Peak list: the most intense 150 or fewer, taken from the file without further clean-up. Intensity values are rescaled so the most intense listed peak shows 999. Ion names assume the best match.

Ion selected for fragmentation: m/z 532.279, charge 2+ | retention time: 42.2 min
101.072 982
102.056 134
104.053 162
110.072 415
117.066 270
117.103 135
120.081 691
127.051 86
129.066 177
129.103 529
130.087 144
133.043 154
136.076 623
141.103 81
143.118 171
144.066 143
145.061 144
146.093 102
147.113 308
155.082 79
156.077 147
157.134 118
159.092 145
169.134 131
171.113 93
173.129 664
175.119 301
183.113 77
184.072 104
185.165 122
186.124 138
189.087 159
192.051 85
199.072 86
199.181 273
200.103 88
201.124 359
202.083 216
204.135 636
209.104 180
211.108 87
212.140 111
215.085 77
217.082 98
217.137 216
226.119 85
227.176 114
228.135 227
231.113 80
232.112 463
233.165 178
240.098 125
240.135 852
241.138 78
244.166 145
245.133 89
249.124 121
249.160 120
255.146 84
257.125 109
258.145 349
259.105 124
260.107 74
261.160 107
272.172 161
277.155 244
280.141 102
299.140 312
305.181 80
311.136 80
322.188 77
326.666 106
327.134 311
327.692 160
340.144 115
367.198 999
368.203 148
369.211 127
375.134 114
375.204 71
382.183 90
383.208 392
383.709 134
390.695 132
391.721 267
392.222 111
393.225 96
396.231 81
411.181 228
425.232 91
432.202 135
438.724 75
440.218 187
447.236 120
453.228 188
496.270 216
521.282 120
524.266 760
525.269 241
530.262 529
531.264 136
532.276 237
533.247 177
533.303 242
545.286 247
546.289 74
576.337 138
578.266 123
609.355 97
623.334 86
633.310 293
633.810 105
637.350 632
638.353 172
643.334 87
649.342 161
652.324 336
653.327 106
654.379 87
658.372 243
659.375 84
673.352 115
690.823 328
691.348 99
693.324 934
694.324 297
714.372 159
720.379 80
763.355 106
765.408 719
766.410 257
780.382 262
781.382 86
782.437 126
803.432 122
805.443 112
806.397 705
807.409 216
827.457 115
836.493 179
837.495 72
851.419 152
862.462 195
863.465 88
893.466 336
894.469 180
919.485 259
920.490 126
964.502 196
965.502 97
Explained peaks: {"117.066": "a2", "127.051": "b2-H2O", "129.103": "y1-H2O", "130.087": "y1-NH3", "136.076": "Imm-Y", "145.061": "b2", "147.113": "y1", "186.124": "y2-H2O", "204.135": "y2", "240.135": "b3-H2O", "241.138": "b3-H2O iso1", "257.125": "y4-NH3^2+", "258.145": "b3", "367.198": "y3", "368.203": "y3 iso1", "440.218": "int LYY", "530.262": "y4", "531.264": "y4 iso1", "532.276": "precursor^2+", "693.324": "y5", "694.324": "y5 iso1"}
Proposed peptides:
1. GSLLYYYGK	near certain
Formula: C52H74N10O14
Share of listed intensity explained: 24%
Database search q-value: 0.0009
Protein match: A disintegrin and metalloproteinase with thrombospondin motifs 18-like (LOC116295494, A0A6P8HS17)

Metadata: Species: Actinia fragacea. The sample: extract: SDT buffer protein extract, trypsin digest. The enzyme used for digestion was trypsin. The measurements used Q Exactive HF as the mass spectrometer and HCD for fragmentation.